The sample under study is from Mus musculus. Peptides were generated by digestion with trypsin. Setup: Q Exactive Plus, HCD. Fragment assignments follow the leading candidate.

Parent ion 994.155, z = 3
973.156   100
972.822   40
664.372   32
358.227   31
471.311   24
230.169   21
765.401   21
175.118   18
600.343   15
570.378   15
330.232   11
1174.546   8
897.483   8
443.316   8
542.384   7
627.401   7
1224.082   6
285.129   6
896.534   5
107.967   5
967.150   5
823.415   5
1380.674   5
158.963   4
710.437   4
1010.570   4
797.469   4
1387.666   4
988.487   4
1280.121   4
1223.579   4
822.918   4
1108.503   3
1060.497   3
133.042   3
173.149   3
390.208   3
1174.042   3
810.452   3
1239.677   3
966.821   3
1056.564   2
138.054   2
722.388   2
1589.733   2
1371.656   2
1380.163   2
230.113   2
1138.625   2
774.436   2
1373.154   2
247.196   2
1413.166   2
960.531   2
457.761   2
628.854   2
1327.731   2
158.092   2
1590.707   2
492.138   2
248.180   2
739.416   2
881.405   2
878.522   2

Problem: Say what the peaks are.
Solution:
mz,ion
175.118,y(1) +R
390.208,y(3) +SQ
600.343,y(5) +PL
457.761,y(8) 2+ +SAR
628.854,y(11) 2+ +TQL
1327.731,y(12) +A
664.372,y(12) 2+
765.401,y(14) 2+ +SD
822.918,y(15) 2+ +D
1060.497,y(19) 2+
358.227,b(1) +[TMT6plex]-Q
471.311,b(2) +I
570.378,b(3) +V
627.401,b(4) +G
774.436,b(5) +M[Oxidation]
960.531,b(7) +SV
158.092,y(1)-NH3
739.416,y(6)-NH3
810.452,y(7)-NH3
897.483,y(8)-NH3
1010.570,y(9)-NH3
1138.625,y(10)-NH3
1239.677,y(11)-NH3
710.437,b(5)-CH4SO
797.469,b(6)-CH4SO
896.534,b(7)-CH4SO
1056.564,b(8)-CH4SO
1387.666,b(11)-CH4SO
1589.733,b(13)-CH4SO
330.232,a(1)
443.316,a(2)
542.384,a(3)
972.822,precursor-CH4SO 3+
988.487,precursor-NH3 3+
230.113,int(TQ)
492.138,int(C[Carbamidomethyl]SED)
133.042,Imm-C(cam)
230.169,tag ion
823.415,y(15) 2+ isotope
973.156,precursor-CH4SO 3+ isotope

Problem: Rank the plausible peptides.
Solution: [TMT6plex]-QIVGM[Oxidation]SVC[Carbamidomethyl]SEDSDATQLSARPLSQR, high, 99%

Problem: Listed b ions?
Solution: b1, b2, b3, b4, b5 and b7.

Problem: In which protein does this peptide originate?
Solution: Deoxynucleotidyltransferase terminal-interacting protein 2 (Dnttip2, Q8R2M2), residues 218 to 242.